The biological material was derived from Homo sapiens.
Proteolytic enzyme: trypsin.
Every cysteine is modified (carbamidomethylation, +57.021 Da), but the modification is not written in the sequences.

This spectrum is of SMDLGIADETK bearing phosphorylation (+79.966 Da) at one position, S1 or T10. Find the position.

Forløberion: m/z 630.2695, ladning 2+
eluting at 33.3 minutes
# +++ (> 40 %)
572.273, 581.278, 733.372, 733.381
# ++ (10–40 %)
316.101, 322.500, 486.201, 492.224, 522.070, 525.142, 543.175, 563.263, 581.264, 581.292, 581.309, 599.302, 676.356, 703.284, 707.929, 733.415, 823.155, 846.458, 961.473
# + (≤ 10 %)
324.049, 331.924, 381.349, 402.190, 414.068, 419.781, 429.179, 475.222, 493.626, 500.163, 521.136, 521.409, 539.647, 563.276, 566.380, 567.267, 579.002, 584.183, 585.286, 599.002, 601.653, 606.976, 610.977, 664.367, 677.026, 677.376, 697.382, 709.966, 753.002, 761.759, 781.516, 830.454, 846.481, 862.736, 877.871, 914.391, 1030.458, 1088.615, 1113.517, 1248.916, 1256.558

The evidence from y5 at 563.263, y7 at 733.372 and y8 at 846.458 fits S1 and not T10. Modified at S1: S(ph)MDLGIADETK.

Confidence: almost certain
Peak identities:
492.224  y4
563.263  y5
676.356  y6
733.372  y7
846.458  y8
961.473  y9
414.068  b3
584.183  b5
316.101  b3-H3PO4
429.179  b4-H3PO4
486.201  b5-H3PO4
914.391  b9-H3PO4
581.278  p-H3PO4^2